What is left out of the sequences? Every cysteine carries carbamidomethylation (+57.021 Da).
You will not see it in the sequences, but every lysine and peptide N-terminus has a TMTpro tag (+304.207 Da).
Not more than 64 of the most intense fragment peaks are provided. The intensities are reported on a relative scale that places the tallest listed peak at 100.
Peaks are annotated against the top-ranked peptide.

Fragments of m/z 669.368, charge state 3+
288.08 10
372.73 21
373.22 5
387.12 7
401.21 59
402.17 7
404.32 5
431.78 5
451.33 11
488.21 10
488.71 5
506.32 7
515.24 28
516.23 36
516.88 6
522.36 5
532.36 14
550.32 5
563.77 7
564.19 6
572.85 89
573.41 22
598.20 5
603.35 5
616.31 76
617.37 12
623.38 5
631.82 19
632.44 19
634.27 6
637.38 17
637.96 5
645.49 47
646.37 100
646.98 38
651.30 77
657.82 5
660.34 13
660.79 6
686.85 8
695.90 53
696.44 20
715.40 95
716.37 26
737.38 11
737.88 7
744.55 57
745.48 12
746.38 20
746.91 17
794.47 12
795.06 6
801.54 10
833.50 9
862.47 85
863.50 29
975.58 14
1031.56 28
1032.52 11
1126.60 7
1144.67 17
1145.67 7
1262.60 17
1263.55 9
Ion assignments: y3 at 401.21; y4 at 515.24; y5 at 616.31; y6 at 715.40; y7 at 862.47; y7(2+) at 431.78; y8 at 975.58; y8(2+) at 488.21; y10(2+) at 603.35; y11 at 1262.60; y11(2+) at 631.82; b1 at 404.32; b2 at 532.36; b3 at 645.49; b4 at 744.55; b4(2+) at 372.73; b5 at 801.54; b7 at 1031.56; b7(2+) at 516.23; b8 at 1144.67; b8(2+) at 572.85; b9(2+) at 646.37; b10(2+) at 695.90; b11(2+) at 746.38; b8-H2O at 1126.60; b8-H2O(2+) at 563.77; b9-H2O(2+) at 637.38; b10-H2O(2+) at 686.85; b12-H2O(2+) at 794.47; y3+i at 402.17; y5+i at 617.37; y6+i at 716.37; b4+i at 745.48; y7+i at 863.50; b7+i at 1032.52; b8+i at 1145.67; y11+i at 1263.55
Matches:
- VQIVGDDLFVTNPER, 0.99
PTMs: only the fixed ones
Formula: C83[13C]7H145N21[15N]2O28
Theoretical neutral mass: 2005.0805 Da
Bond coverage: 11 of 14
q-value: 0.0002
Measured neutral mass: 2005.082 Da

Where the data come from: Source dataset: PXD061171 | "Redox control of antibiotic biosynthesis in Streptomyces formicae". The sample was sourced from Streptomyces formicae. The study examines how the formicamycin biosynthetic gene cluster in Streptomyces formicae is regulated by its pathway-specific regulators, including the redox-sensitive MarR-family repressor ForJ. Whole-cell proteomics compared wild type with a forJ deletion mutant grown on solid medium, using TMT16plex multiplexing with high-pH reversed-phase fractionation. Recorded for this sample: material: whole-cell biomass; medium: SFM agar; time: 5 days growth. The digesting enzyme was trypsin. Setup: Orbitrap Eclipse, CID. Fragments were measured at unit resolution, so match them within 0.5 m/z.